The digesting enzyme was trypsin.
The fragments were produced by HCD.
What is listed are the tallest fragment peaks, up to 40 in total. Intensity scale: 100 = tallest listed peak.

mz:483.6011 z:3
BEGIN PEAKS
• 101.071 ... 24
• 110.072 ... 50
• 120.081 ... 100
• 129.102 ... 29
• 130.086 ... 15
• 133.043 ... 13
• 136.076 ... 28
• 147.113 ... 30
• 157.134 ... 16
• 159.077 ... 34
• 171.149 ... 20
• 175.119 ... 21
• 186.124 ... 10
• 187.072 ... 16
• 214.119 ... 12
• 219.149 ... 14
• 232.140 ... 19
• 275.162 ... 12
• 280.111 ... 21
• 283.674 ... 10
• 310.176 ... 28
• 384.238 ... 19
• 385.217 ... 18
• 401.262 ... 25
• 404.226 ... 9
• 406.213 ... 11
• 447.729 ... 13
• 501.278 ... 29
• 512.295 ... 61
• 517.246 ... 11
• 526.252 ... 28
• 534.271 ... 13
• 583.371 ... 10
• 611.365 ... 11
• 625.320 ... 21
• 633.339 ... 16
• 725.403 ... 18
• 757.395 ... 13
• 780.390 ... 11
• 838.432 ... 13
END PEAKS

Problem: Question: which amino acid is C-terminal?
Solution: Lysine, i.e. K.

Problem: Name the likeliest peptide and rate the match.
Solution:
  RLNQVNVVSEYK - very strong

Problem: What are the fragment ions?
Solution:
  101.07 imm. Q
  129.10 y1-18
  130.09 y1-17
  136.08 imm. Y
  147.11 y1
  310.18 y2
  384.24 b3
  404.23 b7-17^2
  512.30 b4
  526.25 y4
  583.37 a5
  611.37 b5
  625.32 y5
  725.40 b6
  838.43 y7

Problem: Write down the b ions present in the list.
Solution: b3, b4, b5 and b6.